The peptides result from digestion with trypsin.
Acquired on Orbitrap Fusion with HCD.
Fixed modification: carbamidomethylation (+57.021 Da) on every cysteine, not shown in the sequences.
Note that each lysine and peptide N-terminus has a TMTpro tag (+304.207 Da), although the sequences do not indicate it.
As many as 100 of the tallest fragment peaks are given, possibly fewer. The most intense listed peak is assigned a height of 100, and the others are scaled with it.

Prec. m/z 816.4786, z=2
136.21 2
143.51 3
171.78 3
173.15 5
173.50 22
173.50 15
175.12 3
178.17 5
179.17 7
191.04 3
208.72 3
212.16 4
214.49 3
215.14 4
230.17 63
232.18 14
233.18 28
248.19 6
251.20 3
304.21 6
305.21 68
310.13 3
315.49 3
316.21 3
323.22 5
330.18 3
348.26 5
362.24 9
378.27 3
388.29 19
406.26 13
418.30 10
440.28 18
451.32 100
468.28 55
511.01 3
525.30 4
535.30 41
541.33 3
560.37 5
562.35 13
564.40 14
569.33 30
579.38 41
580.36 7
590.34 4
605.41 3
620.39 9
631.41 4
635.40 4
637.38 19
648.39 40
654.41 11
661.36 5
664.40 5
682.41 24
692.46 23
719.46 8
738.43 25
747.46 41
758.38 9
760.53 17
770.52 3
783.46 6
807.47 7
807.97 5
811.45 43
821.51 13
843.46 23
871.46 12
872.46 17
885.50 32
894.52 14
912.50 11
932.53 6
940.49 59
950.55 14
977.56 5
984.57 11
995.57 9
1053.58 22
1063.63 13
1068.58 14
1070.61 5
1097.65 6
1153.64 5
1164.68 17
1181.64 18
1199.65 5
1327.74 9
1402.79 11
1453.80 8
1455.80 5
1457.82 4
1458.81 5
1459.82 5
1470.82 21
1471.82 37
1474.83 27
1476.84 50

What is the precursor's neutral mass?
Subtract 1.00728 from the m/z and multiply the result by 2: 1630.943 Da.

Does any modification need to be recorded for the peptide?
The answer is no.

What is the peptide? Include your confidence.
TEIVFTGEK, probability 99%

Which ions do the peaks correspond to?
  305.21 cleaved tag
  378.27 a_1
  406.26 b_1
  451.32 y_1
  535.30 b_2
  562.35 y_2-H2O
  580.36 y_2
  620.39 a_3
  637.38 y_3
  648.39 b_3
  719.46 a_4
  738.43 y_4
  747.46 b_4
  807.47 p-H2O²⁺
  807.97 p-NH3²⁺
  885.50 y_5
  894.52 b_5
  977.56 b_6-H2O
  984.57 y_6
  995.57 b_6
  1097.65 y_7
  1153.64 a_8
  1181.64 b_8

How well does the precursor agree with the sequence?
0.0 ppm, based on a calculated m/z of 816.4786.

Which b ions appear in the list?
b1, b2, b3, b4, b5, b6 and b8.

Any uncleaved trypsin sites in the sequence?
Missed cleavages: none.